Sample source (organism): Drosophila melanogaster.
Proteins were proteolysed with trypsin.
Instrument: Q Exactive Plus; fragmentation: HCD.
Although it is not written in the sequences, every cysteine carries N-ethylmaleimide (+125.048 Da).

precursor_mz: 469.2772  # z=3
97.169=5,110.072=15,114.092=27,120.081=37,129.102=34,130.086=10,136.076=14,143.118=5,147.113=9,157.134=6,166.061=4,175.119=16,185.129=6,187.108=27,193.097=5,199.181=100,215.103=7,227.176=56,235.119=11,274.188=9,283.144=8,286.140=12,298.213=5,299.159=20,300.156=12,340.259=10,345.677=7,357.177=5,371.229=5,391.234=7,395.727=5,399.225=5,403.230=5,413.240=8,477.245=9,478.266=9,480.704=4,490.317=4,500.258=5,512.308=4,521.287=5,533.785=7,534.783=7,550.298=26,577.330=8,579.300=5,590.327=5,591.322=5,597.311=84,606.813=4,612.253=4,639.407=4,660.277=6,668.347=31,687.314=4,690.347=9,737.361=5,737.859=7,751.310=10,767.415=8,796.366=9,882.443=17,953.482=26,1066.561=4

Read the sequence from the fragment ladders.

The uncharged mass of the precursor at m/z 469.2772 (3+) is 1404.810 Da.

Stepping through the y ions from the C-terminus, beginning from water plus a proton (19.018):
y1 175.119: +156.101 = R
y 500.258: +325.139 = a gap, left open
y 597.311: +97.053 = P
y 668.347: +71.036 = A
y 767.415: +99.068 = V
y 882.443: +115.028 = D
y 953.482: +71.039 = A
y 1066.561: +113.079 = L/I
Intact peptide (MH+) less the final y ion: 339.26 = a gap, left open

b series (read from the N-terminus; start 1.007, a proton):
b2 227.176: +226.169 = maybe L/I + L/I
b3 340.259: +113.083 = L/I
b 639.407: +299.148 = possibly L/I + W

The steps fix (226.169 Da)LLADVAP(325.139 Da)R, where a mass stands for residues that they leave open. Any L could be I.

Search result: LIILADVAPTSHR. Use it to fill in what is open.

226.169 = LI (calculated 226.168)
325.139 = TSH (calculated 325.139)
Peptide mass: 1404.809 Da (calculated).

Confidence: very strong
Peak labels: 110.072 is imm. H | 157.134 is LA-CO internal | 175.119 is y1 | 185.129 is LA internal | 187.108 is DV-CO internal | 199.181 is a2 | 215.103 is DV internal | 227.176 is b2 | 286.140 is ADV internal | 298.213 is ILA internal | 299.159 is y5++ | 300.156 is LAD internal | 340.259 is b3 | 357.177 is ADVA internal | 399.225 is LADV internal | 413.240 is ILAD internal | 477.245 is y9++ | 500.258 is y4 | 533.785 is y10++ | 579.300 is y5-H2O | 590.327 is y11++ | 597.311 is y5 | 639.407 is b6 | 668.347 is y6 | 767.415 is y7 | 882.443 is y8 | 953.482 is y9 | 1066.561 is y10